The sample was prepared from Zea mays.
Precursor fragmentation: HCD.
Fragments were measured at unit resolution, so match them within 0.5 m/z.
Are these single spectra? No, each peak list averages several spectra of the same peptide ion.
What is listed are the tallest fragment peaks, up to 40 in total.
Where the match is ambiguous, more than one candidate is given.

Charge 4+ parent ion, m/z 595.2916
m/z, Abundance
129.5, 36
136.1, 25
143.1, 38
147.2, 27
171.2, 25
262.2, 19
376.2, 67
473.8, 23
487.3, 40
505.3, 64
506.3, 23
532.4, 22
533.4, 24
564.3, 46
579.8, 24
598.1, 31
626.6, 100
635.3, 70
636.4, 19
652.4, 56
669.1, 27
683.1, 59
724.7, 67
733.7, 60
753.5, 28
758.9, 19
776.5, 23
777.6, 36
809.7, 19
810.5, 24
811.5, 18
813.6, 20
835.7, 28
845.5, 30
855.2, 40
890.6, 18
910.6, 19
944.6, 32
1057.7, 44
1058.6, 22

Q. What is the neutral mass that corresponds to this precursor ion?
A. Subtract 1.00728 from the m/z and multiply the result by 4: 2377.137 Da.

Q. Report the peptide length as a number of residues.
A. Residue count: 21.

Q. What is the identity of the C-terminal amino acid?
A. K, that is, lysine.

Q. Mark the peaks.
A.
147.2  y1 +K
262.2  y2 +D
376.2  y4 +GG
505.3  y5 +E
652.4  y6 +F
753.5  y7 +T
635.3  b5
845.5  b7 +PL
944.6  b8 +V
1057.7  b9 +L
598.1  b10++ +H
626.6  b11++ +G
683.1  b12++ +I
733.7  b13++ +T
813.6  b14++ +C[Carbamidomethyl]
487.3  y5-H2O
855.2  b15-H2O++
564.3  b4 or y10++
136.1  imm. Y
506.3  y5 isotope
636.4  b5 isotope
1058.6  b9 isotope

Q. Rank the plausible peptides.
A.
  YREDAPLVLHGITC[Carbamidomethyl]TFEGGDK (near certain, 99%)